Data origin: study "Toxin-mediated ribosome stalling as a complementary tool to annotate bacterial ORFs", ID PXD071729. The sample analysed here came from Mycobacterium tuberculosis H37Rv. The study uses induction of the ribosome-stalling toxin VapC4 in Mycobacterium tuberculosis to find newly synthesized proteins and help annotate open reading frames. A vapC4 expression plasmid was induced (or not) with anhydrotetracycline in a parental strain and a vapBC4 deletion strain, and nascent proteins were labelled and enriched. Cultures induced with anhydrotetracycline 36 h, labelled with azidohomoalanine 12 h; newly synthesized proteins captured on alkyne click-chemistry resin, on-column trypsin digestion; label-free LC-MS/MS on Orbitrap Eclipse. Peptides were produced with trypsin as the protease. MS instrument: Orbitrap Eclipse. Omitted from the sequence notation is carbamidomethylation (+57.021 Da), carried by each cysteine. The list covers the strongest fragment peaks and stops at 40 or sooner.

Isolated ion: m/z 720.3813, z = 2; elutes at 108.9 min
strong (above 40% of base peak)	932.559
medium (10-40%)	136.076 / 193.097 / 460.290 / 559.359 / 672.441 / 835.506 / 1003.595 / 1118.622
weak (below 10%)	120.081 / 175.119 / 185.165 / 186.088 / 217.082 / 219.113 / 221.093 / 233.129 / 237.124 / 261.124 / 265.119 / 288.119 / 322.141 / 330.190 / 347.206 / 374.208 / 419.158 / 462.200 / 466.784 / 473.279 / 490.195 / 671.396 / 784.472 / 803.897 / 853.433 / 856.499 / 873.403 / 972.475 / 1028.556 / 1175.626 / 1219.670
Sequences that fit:
1. GYTDAPYLVLATR - firm, 99%
Mods: none; Molecular formula: C66H102N16O20; Monoisotopic mass: 1438.7456 Da; Error: +1.7 ppm; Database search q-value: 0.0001; From protein: DNA gyrase subunit A (gyrA, P9WG47)
Peak identities: 136.076 [Y immonium]; 175.119 [y1]; 193.097 [a2]; 217.082 [int(TD)]; 221.093 [b2]; 233.129 [int(PY-CO)]; 237.124 [int(YT-CO)]; 261.124 [int(PY)]; 265.119 [int(YT)]; 288.119 [int(TDA)]; 322.141 [b3]; 347.206 [y3]; 374.208 [int(PYL)]; 419.158 [b4-H2O]; 460.290 [y4]; 466.784 [y8²⁺]; 473.279 [int(PYLV)]; 490.195 [b5-H2O]; 559.359 [y5]; 672.441 [y6]; 835.506 [y7]; 932.559 [y8]; 1003.595 [y9]; 1118.622 [y10]; 1219.670 [y11]